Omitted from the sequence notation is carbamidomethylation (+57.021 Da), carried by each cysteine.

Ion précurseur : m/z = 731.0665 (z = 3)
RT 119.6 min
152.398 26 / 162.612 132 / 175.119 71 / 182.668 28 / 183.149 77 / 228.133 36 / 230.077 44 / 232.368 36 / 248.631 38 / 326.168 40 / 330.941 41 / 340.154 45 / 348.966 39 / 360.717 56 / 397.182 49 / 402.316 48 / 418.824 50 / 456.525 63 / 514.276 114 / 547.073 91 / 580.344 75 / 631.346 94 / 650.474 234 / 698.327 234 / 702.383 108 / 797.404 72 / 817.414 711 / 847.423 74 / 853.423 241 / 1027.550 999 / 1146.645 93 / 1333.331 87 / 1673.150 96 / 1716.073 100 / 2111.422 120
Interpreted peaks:
y1	175.119
y5	631.346
y6	702.383
y7	817.414
y9	1027.550
y9^2	514.276
y16^2	797.404
b7-H2O	580.344
internal LN	228.133
internal PID	326.168
Assignment: GLSGIGLGLGPGGQPIDATQLNR
Probability: 60%
Next best: anything else, probability 40%
Observed mass: 2190.178 Da

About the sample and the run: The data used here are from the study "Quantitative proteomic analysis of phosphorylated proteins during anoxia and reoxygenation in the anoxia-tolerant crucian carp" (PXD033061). Sample: Carassius carassius. Recorded for this sample: material: brain; extract: phosphopeptides (TiO2 enrichment). Enzyme: trypsin. Instrument of acquisition: Q Exactive.